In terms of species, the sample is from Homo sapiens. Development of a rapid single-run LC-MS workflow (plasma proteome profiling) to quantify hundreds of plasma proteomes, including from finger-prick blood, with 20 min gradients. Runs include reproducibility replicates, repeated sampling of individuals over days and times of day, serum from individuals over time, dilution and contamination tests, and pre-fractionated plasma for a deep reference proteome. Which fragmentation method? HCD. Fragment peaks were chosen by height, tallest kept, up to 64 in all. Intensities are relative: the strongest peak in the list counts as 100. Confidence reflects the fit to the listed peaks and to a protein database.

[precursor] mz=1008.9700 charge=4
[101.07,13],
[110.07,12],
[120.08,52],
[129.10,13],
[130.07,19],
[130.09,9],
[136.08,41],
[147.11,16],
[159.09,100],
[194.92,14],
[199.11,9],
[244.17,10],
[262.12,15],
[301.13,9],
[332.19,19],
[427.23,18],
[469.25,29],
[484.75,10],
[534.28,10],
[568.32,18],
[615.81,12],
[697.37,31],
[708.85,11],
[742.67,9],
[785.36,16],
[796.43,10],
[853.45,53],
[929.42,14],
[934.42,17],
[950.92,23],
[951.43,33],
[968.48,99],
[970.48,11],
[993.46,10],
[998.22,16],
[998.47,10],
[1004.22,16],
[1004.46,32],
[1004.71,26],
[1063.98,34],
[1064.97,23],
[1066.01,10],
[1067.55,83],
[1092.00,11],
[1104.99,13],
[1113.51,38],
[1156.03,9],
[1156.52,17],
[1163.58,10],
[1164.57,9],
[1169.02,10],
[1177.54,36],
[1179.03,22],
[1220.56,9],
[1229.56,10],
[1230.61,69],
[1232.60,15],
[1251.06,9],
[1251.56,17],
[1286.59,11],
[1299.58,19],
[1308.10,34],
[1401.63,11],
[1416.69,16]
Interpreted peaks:
147.11	y1
332.19	y3
469.25	y4
568.32	y5
697.37	y6
796.43	y7
853.45	y8
427.23	y8 2+
968.48	y9
484.75	y9 2+
1067.55	y10
534.28	y10 2+
1230.61	y11
615.81	y11 2+
1416.69	y12
708.85	y12 2+
1066.01	y18 2+
129.10	y1-H2O
130.09	y1-NH3
1286.59	y22-H2O 2+
1004.22	p-H2O 4+
1004.46	p-NH3 4+
199.11	int TP
262.12	int FN
301.13	int NW
101.07	imm Q
110.07	imm H
120.08	imm F
136.08	imm Y
159.09	imm W
1004.71	p-NH3 4+ 13C
Interpretation: SRTPEVTC[Carbamidomethyl]VVVDVSQEDPEVQFNWYVDGVEVHNAK as its M+1 isotope, low, 45%; else SRTPEVTC[Carbamidomethyl]VVVDVSQ[Deamidated]EDPEVQFNWYVDGVEVHNAK, very low, 25%; else SRTPEVTC[Carbamidomethyl]VVVDVSQEDPEVQFN[Deamidated]WYVDGVEVHNAK, very low, 5%; else SRTPEVTC[Carbamidomethyl]VVVDVSQEDPEVQ[Deamidated]FNWYVDGVEVHNAK, very low, 5%
Protein: Immunoglobulin heavy constant gamma 4 (IGHG4, P01861)
Position in protein: 134-168